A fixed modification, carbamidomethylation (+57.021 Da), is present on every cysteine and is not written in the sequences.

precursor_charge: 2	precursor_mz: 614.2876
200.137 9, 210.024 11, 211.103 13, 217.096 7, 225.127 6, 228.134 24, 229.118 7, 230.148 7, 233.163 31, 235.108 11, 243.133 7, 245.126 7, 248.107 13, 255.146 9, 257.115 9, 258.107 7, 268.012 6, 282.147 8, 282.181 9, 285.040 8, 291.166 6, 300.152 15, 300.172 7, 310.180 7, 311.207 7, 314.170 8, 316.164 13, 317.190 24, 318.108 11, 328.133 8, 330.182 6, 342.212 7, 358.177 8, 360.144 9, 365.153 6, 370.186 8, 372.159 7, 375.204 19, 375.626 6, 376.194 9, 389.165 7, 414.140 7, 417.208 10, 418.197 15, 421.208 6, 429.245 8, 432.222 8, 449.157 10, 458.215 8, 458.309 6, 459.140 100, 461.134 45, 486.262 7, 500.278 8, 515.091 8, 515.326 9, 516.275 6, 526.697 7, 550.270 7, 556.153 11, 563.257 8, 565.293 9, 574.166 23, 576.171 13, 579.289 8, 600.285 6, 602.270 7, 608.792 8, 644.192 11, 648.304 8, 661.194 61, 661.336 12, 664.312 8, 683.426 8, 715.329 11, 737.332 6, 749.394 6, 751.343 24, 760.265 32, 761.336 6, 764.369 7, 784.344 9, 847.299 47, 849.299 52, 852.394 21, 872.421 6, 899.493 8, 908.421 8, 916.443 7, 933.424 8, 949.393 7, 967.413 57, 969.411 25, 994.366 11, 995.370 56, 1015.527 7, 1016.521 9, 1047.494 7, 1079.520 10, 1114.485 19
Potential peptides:
1. LFDTSTMDAAR | secure, 99%
PTMs: none
Formula: C51H82N14O19S
Theoretical neutral mass: 1226.5601 Da
Mass error: +0.4 ppm
Backbone bonds with an ion: 8 of 10
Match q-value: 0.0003
Residues whose order the peaks leave open: A9-R11
Marked peaks: 233.163 a2; 300.172 y3-17; 317.190 y3; 358.177 b3-18; 432.222 y4; 563.257 y5; 664.312 y6; 751.343 y7; 852.394 y8; 949.393 y9-18; 967.413 y9; 1114.485 y10

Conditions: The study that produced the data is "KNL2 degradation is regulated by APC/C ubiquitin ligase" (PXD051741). Derived from Arabidopsis thaliana. The enzyme used for digestion was trypsin. Analysis was carried out on maXis.